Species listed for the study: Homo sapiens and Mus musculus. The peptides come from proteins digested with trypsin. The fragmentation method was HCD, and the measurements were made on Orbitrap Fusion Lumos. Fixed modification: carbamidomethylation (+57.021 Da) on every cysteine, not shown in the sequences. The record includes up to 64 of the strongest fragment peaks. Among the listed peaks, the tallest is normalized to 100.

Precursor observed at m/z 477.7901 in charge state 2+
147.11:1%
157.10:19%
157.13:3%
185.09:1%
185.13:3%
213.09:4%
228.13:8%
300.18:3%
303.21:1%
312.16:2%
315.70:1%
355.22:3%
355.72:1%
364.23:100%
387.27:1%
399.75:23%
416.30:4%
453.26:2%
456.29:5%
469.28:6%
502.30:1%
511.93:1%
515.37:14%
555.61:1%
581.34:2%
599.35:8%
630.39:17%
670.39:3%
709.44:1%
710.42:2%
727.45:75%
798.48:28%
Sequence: (carb)-IAPDVLRK 80%
Neutral mass: 953.566 Da
Peak annotations: 147.11 y1, 303.21 y2, 416.30 y3, 515.37 y4, 630.39 y5, 315.70 y5++, 727.45 y6, 364.23 y6++, 798.48 y7, 399.75 y7++, 157.10 b1, 228.13 b2, 709.44 y6-H2O, 710.42 y6-NH3, 355.22 y6-H2O++, 355.72 y6-NH3++, 469.28 precursor-NH3++, 185.09 int PD-CO, 213.09 int PD, 312.16 int PDV, 581.34 int PDVLR